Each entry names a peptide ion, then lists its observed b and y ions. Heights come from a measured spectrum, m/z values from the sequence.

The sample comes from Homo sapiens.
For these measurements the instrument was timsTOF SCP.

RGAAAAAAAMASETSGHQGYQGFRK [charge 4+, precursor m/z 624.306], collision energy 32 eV
	pico m/z 249.643, int. 999 "b6++"
	pico m/z 285.161, int. 181 "b7++"
	pico m/z 427.241, int. 865 "b5+"
	pico m/z 450.282, int. 692 "y3+"
	pico m/z 498.278, int. 904 "b6+"
	pico m/z 507.304, int. 543 "y4+"
	pico m/z 569.315, int. 582 "b7+"
	pico m/z 640.353, int. 692 "b8+"
	pico m/z 683.337, int. 795 "y12++"
	pico m/z 711.390, int. 873 "b9+"
	pico m/z 791.374, int. 708 "y14++"
	pico m/z 798.426, int. 692 "y6+"
	pico m/z 842.430, int. 181 "b10+"
	pico m/z 892.413, int. 991 "y16++"
	pico m/z 913.467, int. 71 "b11+"
	pico m/z 927.931, int. 543 "y17++"
	pico m/z 1264.618, int. 291 "y11+"

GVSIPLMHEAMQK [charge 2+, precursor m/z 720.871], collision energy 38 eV
	pico m/z 357.213, int. 999 "b4+"
	pico m/z 406.212, int. 525 "y3+"
	pico m/z 606.292, int. 111 "y5+"
	pico m/z 874.391, int. 383 "y7+"
	pico m/z 1084.528, int. 363 "y9+"
	pico m/z 1197.612, int. 596 "y10+"

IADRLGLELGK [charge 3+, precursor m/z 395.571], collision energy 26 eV
	pico m/z 204.134, int. 705 "y2+"
	pico m/z 300.155, int. 386 "b3+"
	pico m/z 317.218, int. 741 "y3+"
	pico m/z 443.279, int. 392 "y8++"
	pico m/z 446.261, int. 570 "y4+"
	pico m/z 456.257, int. 576 "b4+"
	pico m/z 500.793, int. 454 "y9++"
	pico m/z 536.311, int. 999 "y10++"
	pico m/z 559.345, int. 398 "y5+"
	pico m/z 569.341, int. 502 "b5+"
	pico m/z 616.366, int. 337 "y6+"
	pico m/z 626.362, int. 509 "b6+"
	pico m/z 729.451, int. 521 "y7+"
	pico m/z 739.446, int. 643 "b7+"
	pico m/z 868.489, int. 852 "b8+"

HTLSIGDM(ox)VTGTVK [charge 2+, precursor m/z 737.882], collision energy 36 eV
	pico m/z 352.198, int. 999 "b3+"
	pico m/z 404.250, int. 345 "y4+"
	pico m/z 439.230, int. 816 "b4+"
	pico m/z 552.314, int. 289 "b5+"
	pico m/z 604.366, int. 697 "y6+"
	pico m/z 751.402, int. 605 "y7+"
	pico m/z 871.398, int. 485 "b8+"
	pico m/z 923.450, int. 542 "y9+"
	pico m/z 1036.534, int. 774 "y10+"
	pico m/z 1123.566, int. 267 "y11+"
	pico m/z 1236.650, int. 295 "y12+"
	pico m/z 1337.698, int. 802 "y13+"

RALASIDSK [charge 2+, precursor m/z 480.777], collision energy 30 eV
	pico m/z 234.145, int. 310 "y2+"
	pico m/z 341.230, int. 353 "b3+"
	pico m/z 349.172, int. 507 "y3+"
	pico m/z 412.267, int. 250 "b4+"
	pico m/z 462.256, int. 253 "y4+"
	pico m/z 499.299, int. 327 "b5+"
	pico m/z 612.383, int. 501 "b6+"
	pico m/z 620.325, int. 307 "y6+"
	pico m/z 727.410, int. 999 "b7+"
	pico m/z 733.409, int. 236 "y7+"
	pico m/z 804.446, int. 145 "y8+"
	pico m/z 814.442, int. 105 "b8+"

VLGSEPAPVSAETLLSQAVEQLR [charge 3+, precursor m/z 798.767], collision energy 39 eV
	pico m/z 357.213, int. 828 "b4+"
	pico m/z 545.304, int. 658 "y4+"
	pico m/z 583.309, int. 999 "b6+"
	pico m/z 644.373, int. 717 "y5+"
	pico m/z 715.410, int. 717 "y6+"
	pico m/z 850.467, int. 504 "b9+"
	pico m/z 930.500, int. 324 "y8+"

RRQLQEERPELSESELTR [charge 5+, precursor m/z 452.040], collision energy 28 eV
	pico m/z 276.167, int. 705 "y2+"
	pico m/z 389.251, int. 651 "y3+"
	pico m/z 406.230, int. 999 "b6++"
	pico m/z 470.752, int. 248 "b7++"
	pico m/z 518.293, int. 403 "y4+"
	pico m/z 554.352, int. 170 "b4+"
	pico m/z 605.325, int. 743 "y5+"
	pico m/z 661.850, int. 643 "b10++"
	pico m/z 826.429, int. 705 "b13++"
	pico m/z 869.945, int. 743 "b14++"

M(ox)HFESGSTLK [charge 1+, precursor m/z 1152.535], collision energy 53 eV
	pico m/z 361.245, int. 999 "y3+"
	pico m/z 705.266, int. 843 "b6+"
	pico m/z 721.373, int. 677 "y7+"
	pico m/z 792.298, int. 749 "b7+"
	pico m/z 893.346, int. 624 "b8+"
	pico m/z 1006.430, int. 104 "b9+"

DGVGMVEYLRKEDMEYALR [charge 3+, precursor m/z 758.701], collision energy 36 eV
	pico m/z 272.124, int. 837 "b3+"
	pico m/z 329.146, int. 999 "b4+"
	pico m/z 460.186, int. 743 "b5+"
	pico m/z 522.303, int. 481 "y4+"
	pico m/z 559.254, int. 418 "b6+"
	pico m/z 655.830, int. 874 "y10++"
	pico m/z 688.297, int. 231 "b7+"
	pico m/z 712.372, int. 475 "y11++"
	pico m/z 782.387, int. 506 "y6+"
	pico m/z 793.903, int. 624 "y12++"
	pico m/z 851.360, int. 350 "b8+"
	pico m/z 858.425, int. 412 "y13++"
	pico m/z 897.413, int. 624 "y7+"
	pico m/z 907.959, int. 568 "y14++"
	pico m/z 973.479, int. 637 "y15++"
	pico m/z 1001.990, int. 693 "y16++"
	pico m/z 1120.546, int. 131 "b10+"

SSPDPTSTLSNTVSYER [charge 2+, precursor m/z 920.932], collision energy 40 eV
	pico m/z 304.162, int. 520 "y2+"
	pico m/z 387.151, int. 751 "b4+"
	pico m/z 467.225, int. 784 "y3+"
	pico m/z 484.204, int. 215 "b5+"
	pico m/z 554.257, int. 999 "y4+"
	pico m/z 585.251, int. 694 "b6+"
	pico m/z 653.325, int. 834 "y5+"
	pico m/z 672.284, int. 603 "b7+"
	pico m/z 754.373, int. 570 "y6+"
	pico m/z 773.331, int. 644 "b8+"
	pico m/z 868.416, int. 685 "y7+"
	pico m/z 886.415, int. 685 "b9+"
	pico m/z 955.448, int. 380 "y8+"
	pico m/z 1068.532, int. 165 "y9+"
	pico m/z 1287.606, int. 363 "b13+"